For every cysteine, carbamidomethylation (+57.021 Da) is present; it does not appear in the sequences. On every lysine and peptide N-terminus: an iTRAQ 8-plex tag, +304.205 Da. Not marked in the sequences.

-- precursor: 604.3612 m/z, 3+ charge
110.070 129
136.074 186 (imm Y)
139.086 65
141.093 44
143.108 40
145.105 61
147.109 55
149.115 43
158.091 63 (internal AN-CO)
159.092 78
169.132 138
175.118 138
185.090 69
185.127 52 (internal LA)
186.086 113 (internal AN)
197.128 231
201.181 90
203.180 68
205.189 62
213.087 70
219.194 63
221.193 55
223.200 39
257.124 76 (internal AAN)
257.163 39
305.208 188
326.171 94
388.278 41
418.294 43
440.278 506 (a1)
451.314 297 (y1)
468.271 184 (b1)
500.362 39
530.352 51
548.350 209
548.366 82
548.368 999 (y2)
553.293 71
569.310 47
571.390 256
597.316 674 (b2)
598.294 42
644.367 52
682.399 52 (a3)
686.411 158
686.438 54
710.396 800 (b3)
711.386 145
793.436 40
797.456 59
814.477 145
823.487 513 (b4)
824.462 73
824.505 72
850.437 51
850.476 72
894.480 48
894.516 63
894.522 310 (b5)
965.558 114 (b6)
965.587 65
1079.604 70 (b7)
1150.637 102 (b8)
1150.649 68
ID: YEILAANAIPK [99%]
Modifications: only the fixed ones | Calculated monoisotopic mass: 1810.0814 Da | Precursor error: -10.8 ppm | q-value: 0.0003 | Taxon: Felis catus | Residues the ladder does not order: none

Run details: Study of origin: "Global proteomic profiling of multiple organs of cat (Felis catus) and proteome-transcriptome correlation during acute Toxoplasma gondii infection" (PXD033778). The material is from Felis catus. Sample conditions: time: 7 days post-infection. The protease here was trypsin. What were the spectra measured on? TripleTOF 5600.